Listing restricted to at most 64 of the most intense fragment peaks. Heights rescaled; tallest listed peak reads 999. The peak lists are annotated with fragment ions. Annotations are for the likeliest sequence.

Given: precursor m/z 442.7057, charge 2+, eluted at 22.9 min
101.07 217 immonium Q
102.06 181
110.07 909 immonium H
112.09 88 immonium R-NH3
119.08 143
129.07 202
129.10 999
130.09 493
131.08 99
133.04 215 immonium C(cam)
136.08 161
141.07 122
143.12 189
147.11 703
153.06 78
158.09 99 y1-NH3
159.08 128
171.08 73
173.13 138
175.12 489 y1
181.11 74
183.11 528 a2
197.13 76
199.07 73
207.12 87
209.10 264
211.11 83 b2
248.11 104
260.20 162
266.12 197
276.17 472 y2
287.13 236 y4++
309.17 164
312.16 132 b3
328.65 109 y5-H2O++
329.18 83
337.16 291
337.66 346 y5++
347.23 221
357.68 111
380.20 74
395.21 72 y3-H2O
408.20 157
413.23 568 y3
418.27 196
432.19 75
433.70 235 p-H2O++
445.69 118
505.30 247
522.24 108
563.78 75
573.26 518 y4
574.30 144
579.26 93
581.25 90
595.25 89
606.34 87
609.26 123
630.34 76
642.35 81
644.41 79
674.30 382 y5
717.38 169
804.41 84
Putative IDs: {"[-17.0265]-QVTC[+57.0215]HTR": "99%"}
PTMs: cyclisation to pyroglutamate on the N-terminus and carbamidomethylation on C4; Precursor mass error: -0.2 ppm; Intensity explained: 42%; Cleavages seen: 5 of 6; Protein: Ubiquitin carboxyl-terminal hydrolase 30 (Usp30, Q3UN04); Residues: 202-208; Species: Mus musculus; Measured neutral mass: 883.397 Da

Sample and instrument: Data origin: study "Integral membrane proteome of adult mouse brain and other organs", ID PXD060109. The sample originates from Mus musculus. Conditions of this sample: genotype: wild type; material: kidney; extract: integral membrane fraction (carbonate-extracted); time: adult. The digest was prepared with trypsin.